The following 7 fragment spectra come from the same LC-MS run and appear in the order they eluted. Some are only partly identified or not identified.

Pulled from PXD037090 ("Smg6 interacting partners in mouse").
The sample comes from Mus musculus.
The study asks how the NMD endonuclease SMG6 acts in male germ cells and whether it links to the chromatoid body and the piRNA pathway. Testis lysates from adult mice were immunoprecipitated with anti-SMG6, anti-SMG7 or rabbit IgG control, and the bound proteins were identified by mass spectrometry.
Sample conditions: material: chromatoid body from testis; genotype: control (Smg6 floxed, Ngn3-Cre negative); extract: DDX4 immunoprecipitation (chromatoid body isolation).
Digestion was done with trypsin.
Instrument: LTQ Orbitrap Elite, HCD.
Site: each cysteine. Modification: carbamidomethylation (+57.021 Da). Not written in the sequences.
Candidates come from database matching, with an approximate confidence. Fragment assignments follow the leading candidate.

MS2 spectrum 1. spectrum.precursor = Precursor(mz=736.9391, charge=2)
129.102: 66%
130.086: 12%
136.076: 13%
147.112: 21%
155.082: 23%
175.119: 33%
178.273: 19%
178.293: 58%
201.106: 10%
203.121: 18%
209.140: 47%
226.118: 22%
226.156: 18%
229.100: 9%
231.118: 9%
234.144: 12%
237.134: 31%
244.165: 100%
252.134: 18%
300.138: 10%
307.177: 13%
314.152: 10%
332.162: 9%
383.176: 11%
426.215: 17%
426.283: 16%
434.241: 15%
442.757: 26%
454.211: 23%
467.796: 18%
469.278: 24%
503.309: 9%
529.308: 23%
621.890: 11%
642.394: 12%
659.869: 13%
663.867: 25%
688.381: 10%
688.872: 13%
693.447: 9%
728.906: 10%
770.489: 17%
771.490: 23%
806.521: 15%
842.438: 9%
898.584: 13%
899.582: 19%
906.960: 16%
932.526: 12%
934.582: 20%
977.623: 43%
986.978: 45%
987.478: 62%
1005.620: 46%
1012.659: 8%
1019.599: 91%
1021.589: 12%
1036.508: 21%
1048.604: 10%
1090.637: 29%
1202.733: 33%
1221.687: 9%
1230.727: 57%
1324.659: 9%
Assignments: y1 +R 175.119, y5 529.308, y6 +I 642.394, y7 +K 770.489, y8 +K 898.584, b2 +MV 231.118, b3 +T 332.162, b3-H2O 314.152, a2 203.121, y7 isotope 771.490, y8 isotope 899.582
Best candidate: MVTEIKKIPGISR via the M+1 peak
Est. probability: 90%
Matched intensity: 13%

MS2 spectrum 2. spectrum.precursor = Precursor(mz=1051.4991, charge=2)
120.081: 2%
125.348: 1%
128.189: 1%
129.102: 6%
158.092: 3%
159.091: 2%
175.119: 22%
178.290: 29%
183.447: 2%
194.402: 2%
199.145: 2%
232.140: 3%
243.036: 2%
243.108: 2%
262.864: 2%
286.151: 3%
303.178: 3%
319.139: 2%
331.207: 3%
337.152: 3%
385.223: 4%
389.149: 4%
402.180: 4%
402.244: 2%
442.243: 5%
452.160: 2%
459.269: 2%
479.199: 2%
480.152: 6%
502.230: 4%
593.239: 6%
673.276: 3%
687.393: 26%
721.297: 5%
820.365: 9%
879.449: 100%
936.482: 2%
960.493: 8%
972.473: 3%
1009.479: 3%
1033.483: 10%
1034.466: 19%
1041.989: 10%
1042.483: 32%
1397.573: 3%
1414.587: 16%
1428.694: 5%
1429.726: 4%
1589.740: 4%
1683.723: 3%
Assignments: y1 +R 175.119, y2 +Q 303.178, y3 +V 402.244, y5 +WV 687.393, y11 1428.694, b2 +QN 243.108, b5 +NRC 673.276, b11 1414.587, y1-NH3 158.092, y2-NH3 286.151, y3-NH3 385.223, b11-NH3 1397.573, precursor-H2O 2+ 1041.989, precursor-NH3 2+ 1042.483, internal LCQ 402.180, W immonium 159.091
Best candidate: QNNRCPLCQQDWVVQR via the M+1 peak
Est. probability: 90%
Matched intensity: 35%

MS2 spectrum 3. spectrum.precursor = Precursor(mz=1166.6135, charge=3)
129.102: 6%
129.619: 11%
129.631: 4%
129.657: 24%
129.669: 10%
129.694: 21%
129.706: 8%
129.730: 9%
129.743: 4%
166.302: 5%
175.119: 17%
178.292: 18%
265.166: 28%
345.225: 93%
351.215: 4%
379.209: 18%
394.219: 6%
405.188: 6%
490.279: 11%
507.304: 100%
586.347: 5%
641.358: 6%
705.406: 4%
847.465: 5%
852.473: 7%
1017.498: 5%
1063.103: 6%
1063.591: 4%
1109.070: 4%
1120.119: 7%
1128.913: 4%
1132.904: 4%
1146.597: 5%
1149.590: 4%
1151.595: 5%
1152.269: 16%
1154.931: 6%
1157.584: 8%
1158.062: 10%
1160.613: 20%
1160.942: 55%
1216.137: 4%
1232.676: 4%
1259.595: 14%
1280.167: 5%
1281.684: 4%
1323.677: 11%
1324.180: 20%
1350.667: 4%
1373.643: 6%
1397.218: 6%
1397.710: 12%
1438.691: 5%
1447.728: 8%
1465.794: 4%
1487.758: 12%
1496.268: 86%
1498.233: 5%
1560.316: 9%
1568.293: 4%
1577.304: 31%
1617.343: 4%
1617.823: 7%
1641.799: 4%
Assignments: none
Best candidate: unassigned

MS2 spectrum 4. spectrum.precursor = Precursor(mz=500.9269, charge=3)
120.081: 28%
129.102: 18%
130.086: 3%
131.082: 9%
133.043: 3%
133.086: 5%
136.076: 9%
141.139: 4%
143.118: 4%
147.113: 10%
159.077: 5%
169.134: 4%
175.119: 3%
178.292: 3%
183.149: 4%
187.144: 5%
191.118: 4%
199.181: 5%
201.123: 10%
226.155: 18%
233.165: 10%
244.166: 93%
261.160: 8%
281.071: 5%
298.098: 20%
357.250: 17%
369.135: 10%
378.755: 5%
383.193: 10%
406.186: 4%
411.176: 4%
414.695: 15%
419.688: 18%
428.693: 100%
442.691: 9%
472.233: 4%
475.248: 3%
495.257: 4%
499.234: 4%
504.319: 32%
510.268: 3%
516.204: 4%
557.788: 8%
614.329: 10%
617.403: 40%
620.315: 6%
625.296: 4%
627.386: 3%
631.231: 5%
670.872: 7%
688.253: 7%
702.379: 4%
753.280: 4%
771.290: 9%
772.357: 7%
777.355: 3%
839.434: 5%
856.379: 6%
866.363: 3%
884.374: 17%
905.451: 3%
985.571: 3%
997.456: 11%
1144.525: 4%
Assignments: y1 +K 147.113, y2 +P 244.166, y3 +L 357.250, y4 +F 504.319, y5 +L 617.403, y9 985.571, y12 2+ +HAF 670.872, b2 +CH 298.098, b3 +A 369.135, b4 +F 516.204, b5 +D 631.231, b6 +G 688.253, b7 +T(-18.01) 771.290, b8 +I 884.374, b8 2+ 442.691, b9 +L 997.456, b9 2+ 499.234, b10 +F 1144.525, y1-H2O 129.102, y1-NH3 130.086, y2-H2O 226.155, b7-H2O 753.280, b8-H2O 866.363, a1 133.043, a8 856.379, precursor-NH3 3+ 495.257, internal LF-CO 233.165, internal LF 261.160, F immonium 120.081
Best candidate: CHAFDGT(-18.01)ILFLPK
Est. probability: 90%
Mass error: -0.4 ppm | Matched intensity: 58%

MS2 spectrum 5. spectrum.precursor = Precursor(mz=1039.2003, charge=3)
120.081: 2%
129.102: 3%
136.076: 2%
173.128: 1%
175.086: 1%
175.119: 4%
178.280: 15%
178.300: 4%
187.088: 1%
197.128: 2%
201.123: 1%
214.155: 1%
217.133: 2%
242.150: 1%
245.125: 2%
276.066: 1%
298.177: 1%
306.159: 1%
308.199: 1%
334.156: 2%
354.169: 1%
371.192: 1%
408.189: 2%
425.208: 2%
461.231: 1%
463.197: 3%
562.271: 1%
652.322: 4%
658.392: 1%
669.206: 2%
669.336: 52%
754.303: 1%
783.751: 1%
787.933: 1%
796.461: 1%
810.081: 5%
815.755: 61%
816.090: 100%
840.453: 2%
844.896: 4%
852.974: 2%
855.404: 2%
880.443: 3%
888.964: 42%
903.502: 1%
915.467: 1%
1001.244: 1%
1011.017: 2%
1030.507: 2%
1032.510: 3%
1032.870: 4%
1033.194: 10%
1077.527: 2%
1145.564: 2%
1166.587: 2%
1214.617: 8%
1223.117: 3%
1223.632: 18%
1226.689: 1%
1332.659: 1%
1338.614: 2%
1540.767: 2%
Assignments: y1 +R 175.119, y3 +YS 425.208, y5 +PF 669.336, y7 +AD 855.404, y13 1540.767, y21 2+ 1223.117, y24 3+ +ALD 915.467, b2 +QI 242.150, b3 +E 371.192, b14 2+ 787.933, b22 2+ 1223.632, y2-NH3 245.125, y3-NH3 408.189, b3-NH3 354.169, b6-H2O 652.322, b22-H2O 2+ 1214.617, a2 214.155, precursor-H2O 3+ 1032.870, precursor-NH3 3+ 1033.194, F immonium 120.081, Y immonium 136.076
Best candidate: QIEALDPPMRLPGRPLQAFEADPFYSR via the M+1 peak
Est. probability: 90%
Matched intensity: 30%

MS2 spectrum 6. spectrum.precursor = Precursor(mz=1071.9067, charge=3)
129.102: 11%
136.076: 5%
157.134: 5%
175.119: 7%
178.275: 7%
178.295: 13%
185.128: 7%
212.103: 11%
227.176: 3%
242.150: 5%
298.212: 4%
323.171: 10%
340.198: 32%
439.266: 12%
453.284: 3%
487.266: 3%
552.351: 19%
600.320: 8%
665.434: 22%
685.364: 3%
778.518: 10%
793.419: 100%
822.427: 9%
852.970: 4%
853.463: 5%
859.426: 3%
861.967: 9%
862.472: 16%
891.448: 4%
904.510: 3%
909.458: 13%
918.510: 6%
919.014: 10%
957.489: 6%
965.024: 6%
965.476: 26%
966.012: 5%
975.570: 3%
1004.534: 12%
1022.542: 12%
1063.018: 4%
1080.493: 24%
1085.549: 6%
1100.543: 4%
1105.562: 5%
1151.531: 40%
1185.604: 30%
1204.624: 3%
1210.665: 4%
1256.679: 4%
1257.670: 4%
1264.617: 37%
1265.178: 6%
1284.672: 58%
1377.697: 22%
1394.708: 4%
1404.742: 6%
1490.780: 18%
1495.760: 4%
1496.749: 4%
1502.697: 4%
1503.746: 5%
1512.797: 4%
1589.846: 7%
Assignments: y1 +R 175.119, y7 793.419, y10 +DGD 1080.493, y11 +A 1151.531, y12 +L 1264.617, y13 +I 1377.697, y14 +L 1490.780, y15 +V 1589.846, y18 2+ +PNK 965.024, b2 +AL 185.128, b3 +L 298.212, b6 +QCV 685.364, b7 +H 822.427, b8 +S 909.458, b9 +I 1022.542, b10 +Y 1185.604, b11 +V 1284.672, b13 +PN 1495.760, b15 2+ +KV 861.967, b16 2+ +L 918.510, b8-H2O 891.448, b9-H2O 1004.534, b15-H2O 2+ 852.970, b15-NH3 2+ 853.463, a2 157.134, a11 1256.679, internal PN 212.103, internal LL 227.176, internal LQ 242.150, internal PNK 340.198, internal VPNK 439.266, internal PNKVL 552.351, internal PNKVLI 665.434, Y immonium 136.076, b15 2+ isotope 862.472, b16 2+ isotope 919.014
Best candidate: ALLQCVHSIYVPNKVLILADGDPSSFLSR via the M+1 peak
Est. probability: 70%
Competing matches: ALLQCVHSIYVPN(+0.98)KVLILADGDPSSFLSR [15%]

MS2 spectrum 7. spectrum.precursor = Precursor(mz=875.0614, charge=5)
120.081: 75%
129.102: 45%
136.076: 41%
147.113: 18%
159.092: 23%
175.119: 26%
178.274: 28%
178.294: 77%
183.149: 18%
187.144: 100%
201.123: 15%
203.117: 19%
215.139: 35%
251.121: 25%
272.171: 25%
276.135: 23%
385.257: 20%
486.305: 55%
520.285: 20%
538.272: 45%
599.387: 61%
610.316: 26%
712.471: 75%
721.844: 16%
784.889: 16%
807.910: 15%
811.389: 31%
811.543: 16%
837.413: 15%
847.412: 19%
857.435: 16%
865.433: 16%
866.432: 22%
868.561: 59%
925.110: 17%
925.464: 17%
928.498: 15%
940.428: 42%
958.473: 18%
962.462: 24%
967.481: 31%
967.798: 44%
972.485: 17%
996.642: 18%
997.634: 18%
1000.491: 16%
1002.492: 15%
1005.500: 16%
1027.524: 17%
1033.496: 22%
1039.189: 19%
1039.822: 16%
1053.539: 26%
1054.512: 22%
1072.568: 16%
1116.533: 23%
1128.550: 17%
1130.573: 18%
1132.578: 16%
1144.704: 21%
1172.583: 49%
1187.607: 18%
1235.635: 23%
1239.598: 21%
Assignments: y1 +R 175.119, y2 +P 272.171, y3 +L 385.257, y4 +T 486.305, y5 +L 599.387, y6 +L 712.471, y7 +V 811.543, y8 +G 868.561, b2 +TL 215.139, a2 187.144, internal PITAH 520.285, F immonium 120.081
Best candidate: TLPITAHPEVFGLHENADITKDNQETNQLFQGVLLTLPR via the M+1 peak
Est. probability: 40%
Competing matches: TLPITAHPEVFGLHEN(+0.98)ADITKDNQETNQLFQGVLLTLPR [15%]